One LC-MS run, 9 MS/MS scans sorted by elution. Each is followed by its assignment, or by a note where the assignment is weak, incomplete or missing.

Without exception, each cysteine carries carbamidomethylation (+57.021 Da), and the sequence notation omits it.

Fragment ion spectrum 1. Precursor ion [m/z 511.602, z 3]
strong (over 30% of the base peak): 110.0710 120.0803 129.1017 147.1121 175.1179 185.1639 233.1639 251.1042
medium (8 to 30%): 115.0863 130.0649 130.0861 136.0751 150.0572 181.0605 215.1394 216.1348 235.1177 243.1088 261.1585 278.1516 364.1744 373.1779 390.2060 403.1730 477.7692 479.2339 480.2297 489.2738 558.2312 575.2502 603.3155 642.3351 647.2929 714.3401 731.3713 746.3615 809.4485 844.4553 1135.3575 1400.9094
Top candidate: FANNQIIQNVNTR via the M+1 peak (prob. 0.99)
Monoisotopic mass: 1530.7903 Da
Observed mass: 1531.784 Da (M+1 peak)
What each peak is:
  120.0803 immonium F
  175.1179 y1
  373.1779 y3-NH3
  390.2060 y3
  489.2738 y4
  558.2312 b5-NH3
  575.2502 b5
  603.3155 y5
  714.3401 y6-NH3
  731.3713 y6
  844.4553 y7

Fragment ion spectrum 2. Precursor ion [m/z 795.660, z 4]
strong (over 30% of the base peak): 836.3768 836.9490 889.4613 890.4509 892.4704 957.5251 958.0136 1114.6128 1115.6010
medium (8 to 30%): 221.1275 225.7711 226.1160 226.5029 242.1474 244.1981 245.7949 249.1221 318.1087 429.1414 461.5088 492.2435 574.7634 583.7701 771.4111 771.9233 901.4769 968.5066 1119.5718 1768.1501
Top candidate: FTDKQSETQTVLQMADLKPKPATEESKK via the M+1 peak (prob. 0.85) / FTDKQSETQTVLQ[Deamidated]MADLKPKPATEESKK (prob. 0.05)
Deamidation and a 13C precursor both add about 1 Da.
Monoisotopic mass: 3177.6227 Da
Observed mass: 3178.611 Da (M+1 peak)
What each peak is, taking the likeliest candidate:
  221.1275 a2
  242.1474 LQ internal
  249.1221 b2
  318.1087 MAD internal
  492.2435 b4
  574.7634 b10-H2O²⁺
  583.7701 b10²⁺
  836.3768 b7
  836.9490 y15²⁺
  889.4613 y8
  892.4704 y16-NH3²⁺
  957.5251 y17²⁺
  1114.6128 y10

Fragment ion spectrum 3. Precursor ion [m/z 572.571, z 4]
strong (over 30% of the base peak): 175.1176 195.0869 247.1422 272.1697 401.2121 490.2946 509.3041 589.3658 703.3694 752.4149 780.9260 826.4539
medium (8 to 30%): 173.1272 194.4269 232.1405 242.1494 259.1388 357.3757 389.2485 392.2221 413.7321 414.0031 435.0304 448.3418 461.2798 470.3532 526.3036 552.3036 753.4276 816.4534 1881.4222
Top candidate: RPVLEGLRQPLEDGHVTLTR via the M+1 peak (prob. 0.90)
Monoisotopic mass: 2285.2604 Da
Observed mass: 2286.255 Da (M+1 peak)
What each peak is:
  175.1176 y1
  195.0869 GH internal
  259.1388 y2-NH3
  389.2485 y3
  392.2221 y7²⁺
  461.2798 b8²⁺
  490.2946 y4
  589.3658 y5
  752.4149 b13²⁺
  780.9260 b14²⁺

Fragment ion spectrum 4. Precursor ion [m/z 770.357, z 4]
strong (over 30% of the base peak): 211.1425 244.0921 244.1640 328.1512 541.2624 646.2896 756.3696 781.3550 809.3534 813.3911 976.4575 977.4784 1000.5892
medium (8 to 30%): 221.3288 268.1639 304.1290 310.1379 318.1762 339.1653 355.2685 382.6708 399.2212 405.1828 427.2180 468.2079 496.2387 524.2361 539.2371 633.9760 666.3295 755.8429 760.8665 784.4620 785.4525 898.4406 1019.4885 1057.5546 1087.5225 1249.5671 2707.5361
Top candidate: DRYPNYPIGYTEQGTASWYGPGFHGNK via the M+3 peak (prob. 0.90)
Monoisotopic mass: 3074.3947 Da
Observed mass: 3077.399 Da (M+3 peak)
What each peak is:
  268.1639 PIG internal
  318.1762 y3
  405.1828 b6²⁺
  646.2896 b5
  756.3696 y7
  781.3550 a6
  809.3534 b6
  813.3911 y8
  976.4575 y9
  1019.4885 b8
  1249.5671 y11

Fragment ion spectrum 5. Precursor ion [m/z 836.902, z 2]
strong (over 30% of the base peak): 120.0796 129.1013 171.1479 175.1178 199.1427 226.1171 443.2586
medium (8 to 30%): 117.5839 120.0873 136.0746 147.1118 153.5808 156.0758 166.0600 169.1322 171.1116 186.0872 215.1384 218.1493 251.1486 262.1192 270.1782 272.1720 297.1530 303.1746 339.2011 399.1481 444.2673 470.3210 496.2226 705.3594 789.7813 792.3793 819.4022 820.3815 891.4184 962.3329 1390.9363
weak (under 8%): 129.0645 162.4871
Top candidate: VVASFNYADFDPQAK via the M+1 peak (prob. 0.99)
Monoisotopic mass: 1670.7940 Da
Observed mass: 1671.789 Da (M+1 peak)
What each peak is:
  120.0796 immonium F
  129.1013 y1-H2O
  136.0746 immonium Y
  147.1118 y1
  171.1116 VA internal
  171.1479 a2
  199.1427 b2
  218.1493 y2
  226.1171 PQ internal
  262.1192 FN internal
  270.1782 b3
  297.1530 PQA internal
  339.2011 b4-H2O
  443.2586 y4
  705.3594 y6
  820.3815 y7
  891.4184 y8

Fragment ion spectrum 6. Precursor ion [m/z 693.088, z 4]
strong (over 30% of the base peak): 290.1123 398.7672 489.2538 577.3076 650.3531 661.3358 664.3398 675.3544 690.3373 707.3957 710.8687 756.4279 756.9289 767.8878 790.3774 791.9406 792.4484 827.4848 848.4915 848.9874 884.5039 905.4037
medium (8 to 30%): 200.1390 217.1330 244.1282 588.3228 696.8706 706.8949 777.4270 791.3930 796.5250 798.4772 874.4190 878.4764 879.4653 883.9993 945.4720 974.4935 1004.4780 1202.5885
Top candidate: FGKPFERPFGTGVNETVDDSVWQR via the M+1 peak (prob. 0.90)
Monoisotopic mass: 2767.3354 Da
Observed mass: 2768.323 Da (M+1 peak)
What each peak is:
  489.2538 y3
  577.3076 b5
  588.3228 y4
  661.3358 b12²⁺
  675.3544 y5
  710.8687 b13²⁺
  767.8878 b14²⁺
  790.3774 y6
  874.4190 y23³⁺
  905.4037 y7
  1004.4780 y8

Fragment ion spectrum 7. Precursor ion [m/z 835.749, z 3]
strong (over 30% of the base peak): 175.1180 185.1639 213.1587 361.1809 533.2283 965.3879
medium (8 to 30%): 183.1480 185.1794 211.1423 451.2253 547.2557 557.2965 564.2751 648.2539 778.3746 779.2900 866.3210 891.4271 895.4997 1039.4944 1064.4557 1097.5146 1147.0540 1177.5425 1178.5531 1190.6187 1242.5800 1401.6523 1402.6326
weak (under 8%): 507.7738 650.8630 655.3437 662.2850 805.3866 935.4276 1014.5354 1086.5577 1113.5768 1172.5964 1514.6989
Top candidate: VIVDPLSHEISHIVVSMN[Deamidated]GDGER via the M+1 peak (prob. 0.25) / something unlisted (prob. 0.75)
Observed mass: 2504.225 Da (M+1 peak)
What each peak is:
  175.1180 y1
  183.1480 PL-CO internal
  185.1639 a2
  211.1423 PL internal
  213.1587 b2
  361.1809 y3
  533.2283 y5
  564.2751 PLSHE internal
  648.2539 y6
  655.3437 b12-H2O²⁺
  779.2900 y7
  866.3210 y8
  965.3879 y9
  1039.4944 y19²⁺
  1064.4557 y10
  1177.5425 y11
  1178.5531 y11+i
  1190.6187 b11
  1401.6523 y13
  1514.6989 y14

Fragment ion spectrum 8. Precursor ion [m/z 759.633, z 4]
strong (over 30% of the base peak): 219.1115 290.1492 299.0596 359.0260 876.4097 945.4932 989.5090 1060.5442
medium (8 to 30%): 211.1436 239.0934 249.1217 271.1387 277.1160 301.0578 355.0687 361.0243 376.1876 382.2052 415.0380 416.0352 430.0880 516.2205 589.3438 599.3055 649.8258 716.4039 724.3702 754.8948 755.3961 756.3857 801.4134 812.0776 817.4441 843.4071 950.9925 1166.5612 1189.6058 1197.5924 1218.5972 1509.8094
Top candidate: AFAAGALGEYGHPGGVAPLTHAIGDDMAIVR via the M+1 peak (prob. 0.90)
Monoisotopic mass: 3033.5131 Da
Observed mass: 3034.503 Da (M+1 peak)
What each peak is:
  211.1436 PL internal
  219.1115 b2
  271.1387 AAGA internal
  290.1492 b3
  382.2052 PGGVA internal
  589.3438 y5
  599.3055 y11²⁺
  649.8258 y12²⁺
  754.8948 y14²⁺
  755.3961 y14²⁺+i
  876.4097 y8
  945.4932 y19²⁺
  989.5090 y9
  1060.5442 y10
  1197.5924 y11

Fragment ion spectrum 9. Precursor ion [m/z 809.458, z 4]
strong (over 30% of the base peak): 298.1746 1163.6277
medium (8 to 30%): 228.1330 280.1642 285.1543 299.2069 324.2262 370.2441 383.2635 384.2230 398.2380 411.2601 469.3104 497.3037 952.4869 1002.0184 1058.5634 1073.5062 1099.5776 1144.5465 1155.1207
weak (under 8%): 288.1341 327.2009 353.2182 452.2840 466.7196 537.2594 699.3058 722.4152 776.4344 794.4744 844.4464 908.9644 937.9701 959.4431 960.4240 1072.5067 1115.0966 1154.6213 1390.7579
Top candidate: LGGVAVPSLIPLLVSEEDEIRQSATEIIRK via the M+2 peak (prob. 0.90)
Monoisotopic mass: 3231.8078 Da
Observed mass: 3233.803 Da (M+2 peak)
What each peak is:
  228.1330 b3
  280.1642 PSL-H2O internal
  285.1543 GGVA internal
  298.1746 PSL internal
  299.2069 a4
  324.2262 LIP internal
  327.2009 b4
  370.2441 a5
  398.2380 b5
  411.2601 PSLI internal
  469.3104 a6
  497.3037 b6
  722.4152 y12²⁺
  794.4744 b9
  844.4464 y14²⁺
  908.9644 y15²⁺
  952.4869 y16²⁺
  1002.0184 y17²⁺
  1058.5634 y18²⁺
  1115.0966 y19²⁺
  1154.6213 y20-H2O²⁺
  1155.1207 y20-NH3²⁺
  1163.6277 y20²⁺

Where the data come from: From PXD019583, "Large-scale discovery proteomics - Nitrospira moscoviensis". organism=Nitrospira moscoviensis. The sample: run type: fraction series; strain: M-1; genome: NZ_CP011801.1; material: cells; medium: NOB mineral salts medium with nitrite; setting: membrane bioreactor, steady state; extract: soluble protein fraction, high pH reversed-phase fractionated; fraction: high pH fraction 6. The sample was digested using trypsin. Recorded on Q Exactive.